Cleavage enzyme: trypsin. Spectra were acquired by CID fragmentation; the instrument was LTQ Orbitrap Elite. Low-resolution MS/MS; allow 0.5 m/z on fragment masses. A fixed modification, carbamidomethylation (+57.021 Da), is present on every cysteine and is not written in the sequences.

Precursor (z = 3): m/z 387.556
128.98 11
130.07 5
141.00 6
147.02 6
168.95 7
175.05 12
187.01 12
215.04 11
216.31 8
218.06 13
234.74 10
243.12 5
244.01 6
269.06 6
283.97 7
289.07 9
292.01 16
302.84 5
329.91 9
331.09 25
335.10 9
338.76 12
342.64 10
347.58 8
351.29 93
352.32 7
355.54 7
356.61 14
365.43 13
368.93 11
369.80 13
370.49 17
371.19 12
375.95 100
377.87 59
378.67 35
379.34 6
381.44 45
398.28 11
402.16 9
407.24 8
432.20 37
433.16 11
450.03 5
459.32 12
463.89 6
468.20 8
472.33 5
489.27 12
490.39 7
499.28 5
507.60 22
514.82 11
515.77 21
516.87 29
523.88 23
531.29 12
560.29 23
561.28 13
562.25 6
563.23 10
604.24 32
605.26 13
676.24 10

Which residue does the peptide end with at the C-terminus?
It is lysine (K).

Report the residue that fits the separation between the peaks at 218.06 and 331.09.
Observed difference: 113.03. Matching residue: leucine or isoleucine (L/I). Residue mass: 113.08.

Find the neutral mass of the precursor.
First m/z − 1.00728, then × 3: 1159.646 Da.

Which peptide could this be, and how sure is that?
KKLDDETIAK
Reliability: very strong, 99%

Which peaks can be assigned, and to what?
y1-H2O or b2 2+ 128.98 | y1 147.02 | y2 218.06 | b4 2+ 243.12 | y3 331.09 | precursor-H2O 3+ 381.44 | y4 432.20 | y4 M+1 433.16 | b4-NH3 468.20 | b8 2+ 472.33 | y9 2+ 516.87 | y6 676.24

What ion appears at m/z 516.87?
At m/z 516.87: y9 2+, corresponding to the last 9 residues (KLDDETIAK), charge 2+.

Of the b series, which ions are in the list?
b4 and b8.